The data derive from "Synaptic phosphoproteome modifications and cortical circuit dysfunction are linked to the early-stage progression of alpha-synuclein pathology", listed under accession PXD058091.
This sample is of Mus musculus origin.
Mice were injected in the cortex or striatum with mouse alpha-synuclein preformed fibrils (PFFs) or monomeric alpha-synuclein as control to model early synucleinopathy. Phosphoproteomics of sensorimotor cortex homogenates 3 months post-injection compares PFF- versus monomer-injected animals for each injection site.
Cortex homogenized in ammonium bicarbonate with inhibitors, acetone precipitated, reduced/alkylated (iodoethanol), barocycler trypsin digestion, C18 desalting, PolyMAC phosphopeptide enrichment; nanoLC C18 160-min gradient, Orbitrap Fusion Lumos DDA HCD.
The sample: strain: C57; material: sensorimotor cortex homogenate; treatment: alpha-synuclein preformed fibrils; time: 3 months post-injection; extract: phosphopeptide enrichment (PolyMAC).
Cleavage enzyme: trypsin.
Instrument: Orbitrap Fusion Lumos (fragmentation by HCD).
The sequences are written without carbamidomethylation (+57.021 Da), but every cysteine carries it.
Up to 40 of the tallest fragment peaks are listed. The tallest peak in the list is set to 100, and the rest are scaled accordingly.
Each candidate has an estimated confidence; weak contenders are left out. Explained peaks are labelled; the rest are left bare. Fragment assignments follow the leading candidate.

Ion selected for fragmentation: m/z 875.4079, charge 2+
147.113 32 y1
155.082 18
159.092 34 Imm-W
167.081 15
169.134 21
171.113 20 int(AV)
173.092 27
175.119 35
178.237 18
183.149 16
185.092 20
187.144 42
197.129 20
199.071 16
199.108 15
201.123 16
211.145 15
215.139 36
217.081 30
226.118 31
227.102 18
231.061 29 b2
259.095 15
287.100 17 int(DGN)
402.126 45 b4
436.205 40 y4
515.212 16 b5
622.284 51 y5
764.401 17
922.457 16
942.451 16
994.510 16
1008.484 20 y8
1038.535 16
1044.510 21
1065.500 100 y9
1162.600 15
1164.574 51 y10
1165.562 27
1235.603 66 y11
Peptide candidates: {"DDGNIAVGSWLWSSDK": "99%"}
Mods: none
Formula: C77H112N20O27
Precursor error: +0.4 ppm
Backbone bonds with an ion: 9 of 15
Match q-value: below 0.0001
From protein: G-protein coupled receptor-associated sorting protein 1 (Gprasp1, Q5U4C1)
Position in protein: 894-909
Species: Mus musculus
Neutral mass: 1748.801 Da
Order not fixed by the main ion series: G3-N4, S9-L11, S13-D15